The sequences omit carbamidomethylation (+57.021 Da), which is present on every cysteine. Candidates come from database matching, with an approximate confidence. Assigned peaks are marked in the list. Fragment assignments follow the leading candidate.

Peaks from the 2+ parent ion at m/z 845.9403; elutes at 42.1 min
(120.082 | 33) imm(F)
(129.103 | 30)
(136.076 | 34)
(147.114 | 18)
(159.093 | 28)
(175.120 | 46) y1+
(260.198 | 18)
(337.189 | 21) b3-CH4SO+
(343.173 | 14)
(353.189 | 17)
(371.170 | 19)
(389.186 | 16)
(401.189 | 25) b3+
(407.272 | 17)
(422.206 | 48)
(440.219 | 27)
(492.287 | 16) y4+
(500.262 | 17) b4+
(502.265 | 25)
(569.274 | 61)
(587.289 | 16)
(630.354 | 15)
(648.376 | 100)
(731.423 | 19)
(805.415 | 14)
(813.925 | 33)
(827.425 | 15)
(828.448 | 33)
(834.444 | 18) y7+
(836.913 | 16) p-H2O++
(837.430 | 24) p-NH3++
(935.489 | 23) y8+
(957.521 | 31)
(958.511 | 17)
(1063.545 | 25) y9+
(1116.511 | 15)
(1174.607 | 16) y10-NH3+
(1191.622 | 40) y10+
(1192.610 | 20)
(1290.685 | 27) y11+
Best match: [+27.9949]-M[+15.9949]PKVQQTVQDLFGR
Conf.: 80%
Other contenders: M[+15.9949]PK[+27.9949]VQQTVQDLFGR (5%)
Species: Homo sapiens; Precursor neutral mass: 1689.866 Da

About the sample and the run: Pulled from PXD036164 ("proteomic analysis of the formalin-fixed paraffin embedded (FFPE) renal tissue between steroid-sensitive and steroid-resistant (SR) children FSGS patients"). The sample derives from Homo sapiens. Sample details: material: kidney biopsy, formalin-fixed paraffin-embedded; clinical group: focal segmental glomerulosclerosis (children). Enzyme: trypsin. Peptides were fragmented with HCD and the spectra were recorded on Q Exactive HF.